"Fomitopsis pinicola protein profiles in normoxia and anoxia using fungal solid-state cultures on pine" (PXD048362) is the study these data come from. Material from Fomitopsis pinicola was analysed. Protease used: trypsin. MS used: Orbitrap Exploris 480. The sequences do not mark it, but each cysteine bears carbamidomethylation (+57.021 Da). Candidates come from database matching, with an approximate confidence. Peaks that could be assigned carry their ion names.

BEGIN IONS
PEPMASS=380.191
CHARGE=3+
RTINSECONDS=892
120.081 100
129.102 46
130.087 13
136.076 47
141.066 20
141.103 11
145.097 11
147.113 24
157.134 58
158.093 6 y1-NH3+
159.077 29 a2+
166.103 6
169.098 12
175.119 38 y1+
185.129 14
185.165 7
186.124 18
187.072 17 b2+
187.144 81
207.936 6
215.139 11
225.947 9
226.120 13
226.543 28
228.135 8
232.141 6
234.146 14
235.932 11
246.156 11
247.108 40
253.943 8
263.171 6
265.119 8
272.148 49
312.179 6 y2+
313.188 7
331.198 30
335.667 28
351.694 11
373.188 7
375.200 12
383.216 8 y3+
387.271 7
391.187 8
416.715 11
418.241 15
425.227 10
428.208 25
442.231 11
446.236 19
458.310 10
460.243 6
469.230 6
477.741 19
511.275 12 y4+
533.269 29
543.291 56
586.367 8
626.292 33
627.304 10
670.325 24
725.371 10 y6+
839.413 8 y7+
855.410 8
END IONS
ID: GEINVDQAHR
Confidence: fairly confident
Modified residues: none
Elemental formula: C46H75N17O17
Theoretical neutral mass: 1137.5527 Da
Matched intensity: 11%
Observed mass: 1137.551 Da
Residues the ladder does not order: G1-E2, V5-D6
Apparently also in the isolation window: ALVGQHDSVGR [z=3] - 185.129 = b2+; 232.141 = y2+; 418.241 = y4+; 533.269 = y5+; 670.325 = y6+; 855.410 = y8+